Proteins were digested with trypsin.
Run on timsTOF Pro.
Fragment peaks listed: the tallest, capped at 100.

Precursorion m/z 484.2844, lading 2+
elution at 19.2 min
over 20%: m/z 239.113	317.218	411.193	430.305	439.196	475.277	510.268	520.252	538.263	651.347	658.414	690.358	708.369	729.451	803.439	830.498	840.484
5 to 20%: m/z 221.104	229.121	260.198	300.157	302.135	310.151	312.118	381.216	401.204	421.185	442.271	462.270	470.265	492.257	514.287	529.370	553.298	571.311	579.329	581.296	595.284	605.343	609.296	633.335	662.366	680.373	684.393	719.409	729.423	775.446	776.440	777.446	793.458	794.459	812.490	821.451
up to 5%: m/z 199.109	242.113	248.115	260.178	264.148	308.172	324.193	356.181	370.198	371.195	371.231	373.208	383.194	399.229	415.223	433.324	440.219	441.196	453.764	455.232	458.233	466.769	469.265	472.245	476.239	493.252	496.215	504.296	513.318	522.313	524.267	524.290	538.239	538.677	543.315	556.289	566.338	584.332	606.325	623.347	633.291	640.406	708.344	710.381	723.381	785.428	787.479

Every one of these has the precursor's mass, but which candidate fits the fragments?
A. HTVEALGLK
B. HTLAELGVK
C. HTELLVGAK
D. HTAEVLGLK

Chosen: D (HTAEVLGLK). Tally of matched b and y ions: 10 for A, 4 for B, 4 for C and 14 for D.

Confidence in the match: 99%
Fragment assignments: 221.104 (b(2)-H2O) | 229.121 (internal EV) | 239.113 (b(2)) | 260.198 (y(2)) | 300.157 (internal AEV) | 302.135 (internal TAE) | 310.151 (b(3)) | 317.218 (y(3)) | 401.204 (internal TAEV) | 421.185 (b(4)-H2O) | 430.305 (y(4)) | 439.196 (b(4)) | 475.277 (precursor-H2O^2+) | 510.268 (a(5)) | 520.252 (b(5)-H2O) | 529.370 (y(5)) | 538.263 (b(5)) | 633.335 (b(6)-H2O) | 640.406 (y(6)-H2O) | 651.347 (b(6)) | 658.414 (y(6)) | 680.373 (a(7)) | 690.358 (b(7)-H2O) | 708.369 (b(7)) | 729.451 (y(7)) | 793.458 (a(8)) | 803.439 (b(8)-H2O) | 812.490 (y(8)-H2O) | 821.451 (b(8)) | 830.498 (y(8))